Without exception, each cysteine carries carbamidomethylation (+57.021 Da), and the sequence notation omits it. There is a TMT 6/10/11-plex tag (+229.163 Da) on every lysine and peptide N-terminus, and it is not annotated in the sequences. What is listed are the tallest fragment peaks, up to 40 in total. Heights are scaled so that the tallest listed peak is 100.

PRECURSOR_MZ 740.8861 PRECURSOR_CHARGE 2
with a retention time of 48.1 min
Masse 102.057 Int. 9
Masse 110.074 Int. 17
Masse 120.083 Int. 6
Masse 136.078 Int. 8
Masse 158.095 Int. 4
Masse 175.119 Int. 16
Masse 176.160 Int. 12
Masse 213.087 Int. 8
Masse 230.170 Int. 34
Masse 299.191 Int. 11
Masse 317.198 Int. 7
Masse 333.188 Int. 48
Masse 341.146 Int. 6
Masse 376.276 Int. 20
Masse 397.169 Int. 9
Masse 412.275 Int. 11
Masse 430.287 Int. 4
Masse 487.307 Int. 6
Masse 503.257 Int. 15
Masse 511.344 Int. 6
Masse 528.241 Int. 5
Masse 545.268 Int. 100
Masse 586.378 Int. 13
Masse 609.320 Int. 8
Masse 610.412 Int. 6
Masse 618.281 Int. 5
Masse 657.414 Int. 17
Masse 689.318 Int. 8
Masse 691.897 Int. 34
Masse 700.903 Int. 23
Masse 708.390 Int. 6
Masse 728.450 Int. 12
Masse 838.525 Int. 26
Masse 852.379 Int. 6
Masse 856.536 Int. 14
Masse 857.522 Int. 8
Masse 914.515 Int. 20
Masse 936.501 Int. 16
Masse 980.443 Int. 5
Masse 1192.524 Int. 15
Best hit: S[Phospho]IVVIDPDTGR (99%)
Molecular formula: C58[13C]4H107N15[15N]O23P
Mass error: +2.7 ppm
Share of listed intensity explained: 56%
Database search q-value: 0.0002
Taxon: Mus musculus
Order taken from the database: I2-V3, I5-D6, P7-D8, T9-G10
What each peak is:
158.095 → y1-NH3
175.119 → y1
213.087 → internal DP
230.170 → intact tag
333.188 → y3
397.169 → b1
412.275 → b2-H3PO4
511.344 → b3-H3PO4
528.241 → y5-NH3
545.268 → y5
609.320 → b3
610.412 → b4-H3PO4
691.897 → precursor-H3PO4(2+)
708.390 → b4
838.525 → b6-H3PO4
936.501 → b6

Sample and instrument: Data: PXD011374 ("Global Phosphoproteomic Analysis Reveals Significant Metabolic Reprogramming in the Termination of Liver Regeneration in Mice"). Taxon: Mus musculus. Recorded for this sample: material: liver; extract: phosphopeptides (IMAC enrichment). Proteins were subjected to digestion with trypsin. Mass spectrometer: Q Exactive Plus. Fragmentation method: HCD.